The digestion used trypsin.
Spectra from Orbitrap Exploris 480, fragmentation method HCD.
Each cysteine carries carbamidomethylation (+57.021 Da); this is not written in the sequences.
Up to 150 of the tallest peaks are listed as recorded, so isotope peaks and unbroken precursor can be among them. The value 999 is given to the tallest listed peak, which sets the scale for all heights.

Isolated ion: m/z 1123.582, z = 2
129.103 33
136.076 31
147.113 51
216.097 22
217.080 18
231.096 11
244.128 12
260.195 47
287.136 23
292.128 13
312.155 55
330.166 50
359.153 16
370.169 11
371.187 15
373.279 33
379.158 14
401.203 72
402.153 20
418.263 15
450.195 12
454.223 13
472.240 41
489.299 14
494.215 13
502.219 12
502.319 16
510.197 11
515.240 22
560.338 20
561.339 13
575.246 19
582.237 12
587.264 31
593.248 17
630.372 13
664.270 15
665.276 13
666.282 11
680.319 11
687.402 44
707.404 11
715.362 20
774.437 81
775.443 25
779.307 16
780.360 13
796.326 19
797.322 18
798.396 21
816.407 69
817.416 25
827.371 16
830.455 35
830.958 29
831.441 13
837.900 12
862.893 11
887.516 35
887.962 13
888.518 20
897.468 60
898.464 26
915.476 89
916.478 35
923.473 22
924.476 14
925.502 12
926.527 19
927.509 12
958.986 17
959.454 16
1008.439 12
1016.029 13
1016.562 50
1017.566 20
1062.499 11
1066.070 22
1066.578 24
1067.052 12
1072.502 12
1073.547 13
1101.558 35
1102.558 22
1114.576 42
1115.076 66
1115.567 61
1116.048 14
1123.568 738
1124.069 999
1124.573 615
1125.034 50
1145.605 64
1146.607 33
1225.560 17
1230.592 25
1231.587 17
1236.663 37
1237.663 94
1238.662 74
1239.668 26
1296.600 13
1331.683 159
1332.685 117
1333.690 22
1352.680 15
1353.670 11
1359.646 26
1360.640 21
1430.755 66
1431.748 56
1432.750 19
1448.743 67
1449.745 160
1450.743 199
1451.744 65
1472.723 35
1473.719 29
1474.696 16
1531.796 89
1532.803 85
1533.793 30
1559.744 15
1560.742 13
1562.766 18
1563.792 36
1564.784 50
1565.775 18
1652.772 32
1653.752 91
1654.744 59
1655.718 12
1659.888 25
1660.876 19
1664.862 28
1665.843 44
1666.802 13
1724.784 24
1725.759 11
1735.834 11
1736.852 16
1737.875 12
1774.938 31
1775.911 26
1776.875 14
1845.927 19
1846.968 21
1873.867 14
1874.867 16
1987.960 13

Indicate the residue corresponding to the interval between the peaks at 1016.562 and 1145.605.
A gap of 129.043 fits glutamate (E), residue mass 129.043.

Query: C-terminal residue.
Lysine, i.e. K.

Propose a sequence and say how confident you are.
DTLAADKTVWEEISGGAEIIK [secure, 99%]

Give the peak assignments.
147.113 = y1, 260.195 = y2, 373.279 = y3, 502.319 = y4, 630.372 = y6, 687.402 = y7, 774.437 = y8, 887.516 = y9, 1016.562 = y10, 1145.605 = y11, 1331.683 = y12, 1430.755 = y13, 1531.796 = y14, 1659.888 = y15, 830.455 = y15^2+, 1774.938 = y16, 887.962 = y16^2+, 1845.927 = y17, 923.473 = y17^2+, 958.986 = y18^2+, 1066.070 = y20^2+, 217.080 = b2, 330.166 = b3, 401.203 = b4, 472.240 = b5, 587.264 = b6, 715.362 = b7, 816.407 = b8, 915.476 = b9, 1101.558 = b10, 1230.592 = b11, 1359.646 = b12, 680.319 = b12^2+, 1472.723 = b13, 1559.744 = b14, 1873.867 = b18, 129.103 = y1-H2O, 312.155 = b3-H2O, 454.223 = b5-H2O, 798.396 = b8-H2O, 897.468 = b9-H2O, 1114.576 = precursor-H2O^2+, 1115.076 = precursor-NH3^2+, 244.128 = DK internal, 775.443 = y8 M+1, 817.416 = b8 M+1, 830.958 = y15^2+ M+1, 888.518 = y9 M+1, 898.464 = b9-H2O M+1, 916.478 = b9 M+1, 1017.566 = y10 M+1, 1066.578 = y20^2+ M+1, 1102.558 = b10 M+1, 1146.607 = y11 M+1, 1231.587 = b11 M+1, 1332.685 = y12 M+1, 1333.690 = y12 M+2, 1360.640 = b12 M+1, 1431.748 = y13 M+1, 1432.750 = y13 M+2, 1473.719 = b13 M+1, 1532.803 = y14 M+1, 1560.742 = b14 M+1, 1874.867 = b18 M+1
Looks chimeric with: YMSGAATNPDPDVFAFAAATVK, charge 2, m/z 1122.53; its peaks: 418.263 = y4, 489.299 = y5, 510.197 = b5, 560.338 = y6, 707.404 = y7, 796.326 = b8, 1236.663 = y12, 1448.743 = y14